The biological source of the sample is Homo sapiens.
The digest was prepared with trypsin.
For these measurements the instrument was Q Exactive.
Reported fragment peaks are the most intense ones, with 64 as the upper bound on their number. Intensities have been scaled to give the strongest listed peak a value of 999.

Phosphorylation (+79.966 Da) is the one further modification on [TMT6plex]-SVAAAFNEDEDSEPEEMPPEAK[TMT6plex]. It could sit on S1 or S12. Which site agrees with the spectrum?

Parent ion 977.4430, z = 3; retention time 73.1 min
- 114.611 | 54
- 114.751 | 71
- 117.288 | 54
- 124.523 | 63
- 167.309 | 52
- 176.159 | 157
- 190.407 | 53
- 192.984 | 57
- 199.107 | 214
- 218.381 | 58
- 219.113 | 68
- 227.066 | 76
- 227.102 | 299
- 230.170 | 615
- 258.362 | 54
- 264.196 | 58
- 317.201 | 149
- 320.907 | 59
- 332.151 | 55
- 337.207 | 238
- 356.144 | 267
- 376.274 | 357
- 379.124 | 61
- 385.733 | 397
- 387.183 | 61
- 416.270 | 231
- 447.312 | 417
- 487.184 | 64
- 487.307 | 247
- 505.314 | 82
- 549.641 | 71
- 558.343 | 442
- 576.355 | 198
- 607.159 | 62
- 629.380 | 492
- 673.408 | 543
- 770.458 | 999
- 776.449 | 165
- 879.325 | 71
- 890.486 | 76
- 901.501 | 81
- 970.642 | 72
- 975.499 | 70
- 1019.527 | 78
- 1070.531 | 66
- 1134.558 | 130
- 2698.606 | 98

The fragment evidence, b2 at 416.270, b3 at 487.307 and b5 at 629.380, agrees with S12 but not with S1. The site is S12, and the peptide is written [TMT6plex]-SVAAAFNEDEDS[Phospho]EPEEMPPEAK[TMT6plex].

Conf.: 0.99
Explained peaks: 770.458 -> y5, 230.170 -> intact tag, 673.408 -> y4, 629.380 -> b5, 558.343 -> b4, 447.312 -> y2, 385.733 -> y5²⁺, 376.274 -> y1, 227.102 -> int EP, 356.144 -> int EPE, 487.307 -> b3, 337.207 -> y4²⁺, 416.270 -> b2, 199.107 -> int EP-CO, 576.355 -> y3, 776.449 -> b6, 317.201 -> b1, 1134.558 -> b9, 901.501 -> y6, 1019.527 -> b8, 890.486 -> b7, 219.113 -> int AF, 487.184 -> int PEEM